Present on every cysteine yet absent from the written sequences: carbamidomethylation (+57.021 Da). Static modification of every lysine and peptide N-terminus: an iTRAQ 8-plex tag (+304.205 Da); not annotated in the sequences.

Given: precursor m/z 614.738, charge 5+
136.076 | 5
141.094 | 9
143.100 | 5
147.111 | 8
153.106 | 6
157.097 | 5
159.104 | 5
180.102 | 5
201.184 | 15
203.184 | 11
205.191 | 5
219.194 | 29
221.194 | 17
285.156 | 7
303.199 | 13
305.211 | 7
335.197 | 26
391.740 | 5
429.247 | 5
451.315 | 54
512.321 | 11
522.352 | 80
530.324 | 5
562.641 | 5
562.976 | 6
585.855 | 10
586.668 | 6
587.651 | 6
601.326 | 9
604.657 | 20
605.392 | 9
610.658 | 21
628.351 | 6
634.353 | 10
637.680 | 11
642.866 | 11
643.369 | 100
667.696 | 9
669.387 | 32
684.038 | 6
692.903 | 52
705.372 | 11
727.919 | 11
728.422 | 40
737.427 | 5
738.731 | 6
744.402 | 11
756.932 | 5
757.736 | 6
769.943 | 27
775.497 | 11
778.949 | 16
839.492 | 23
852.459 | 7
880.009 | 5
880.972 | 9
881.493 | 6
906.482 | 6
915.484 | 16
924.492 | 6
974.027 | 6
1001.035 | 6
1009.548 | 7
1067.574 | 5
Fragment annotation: y1 at 451.315; y2 at 522.352; y3 at 669.387; y3^2+ at 335.197; y4^2+ at 391.740; y5 at 839.492; b4^2+ at 512.321; b5^2+ at 585.855; b6^2+ at 643.369; b7^2+ at 692.903; b8^2+ at 728.422; b9^2+ at 778.949; b10^2+ at 852.459; b11^2+ at 880.972; b12^2+ at 924.492; b13^2+ at 974.027; b14^2+ at 1009.548; y3-CH4SO at 605.392; y3-CH4SO^2+ at 303.199; y5-CH4SO at 775.497; b9-H2O^2+ at 769.943; b12-H2O^2+ at 915.484; b14-NH3^2+ at 1001.035; internal VG at 157.097; internal VAN at 285.156; intact tag at 305.211
Candidate: TKGQFDVATM[+15.9949]GSVANVGLM[+15.9949]AK [secure]
Mods: oxidation on M10 and oxidation on M19
Elemental formula: C112[13C]21H225N34[15N]3O40S2
Matched intensity: 64%
Bond coverage: 16 of 20
Precursor neutral mass: 3068.654 Da

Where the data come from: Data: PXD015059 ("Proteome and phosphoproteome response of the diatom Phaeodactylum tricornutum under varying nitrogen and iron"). Sample organism: Phaeodactylum tricornutum. Sample conditions: material: cells; fraction: fraction 3. Note that the instrument was LTQ Orbitrap Velos.